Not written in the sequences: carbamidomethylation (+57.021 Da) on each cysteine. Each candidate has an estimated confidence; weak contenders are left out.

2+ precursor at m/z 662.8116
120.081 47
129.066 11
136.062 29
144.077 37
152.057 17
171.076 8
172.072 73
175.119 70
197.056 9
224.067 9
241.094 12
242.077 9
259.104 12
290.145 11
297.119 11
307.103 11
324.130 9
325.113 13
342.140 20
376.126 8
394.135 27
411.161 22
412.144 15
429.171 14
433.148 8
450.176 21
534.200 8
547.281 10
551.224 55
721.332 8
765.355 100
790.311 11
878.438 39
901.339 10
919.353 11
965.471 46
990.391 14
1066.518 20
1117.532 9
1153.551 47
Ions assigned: y1 +R 175.119 | y2 +D 290.145 | y3 +C 450.176 | y4 +T 551.224 | y6 +TL 765.355 | y7 +L 878.438 | y8 +S 965.471 | y9 +T 1066.518 | y10 +S 1153.551 | b1 +[Carbamyl]-Q 172.072 | b2 +S 259.104 | y3-NH3 433.148 | y4-NH3 534.200 | b2-H2O 241.094 | b2-NH3 242.077 | b3-H2O 342.140 | b4-H2O 429.171 | a1 144.077
Proposed peptide: [Carbamyl]-QSTSLTLTCDR
Reliability: probable, 85%
Modified residues: carbamylation on the N-terminus; Elemental formula: C51H89N17O22S; Calculated monoisotopic mass: 1323.6089 Da; Error: -0.2 ppm; Share of listed intensity explained: 65%; Bond coverage: 9 of 10; Taxon: Mus musculus; Measured neutral mass: 1323.609 Da

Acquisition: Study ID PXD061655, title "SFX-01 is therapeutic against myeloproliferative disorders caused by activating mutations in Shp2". Source species: Mus musculus. The sample: material: CD11b+ myeloid bone marrow cells; genotype: Ptpn11 D61G heterozygous; time: 2 h; medium: serum-free medium; extract: TiO2-enriched phosphopeptides. Enzymatic digestion was performed using trypsin. Which instrument? Q Exactive.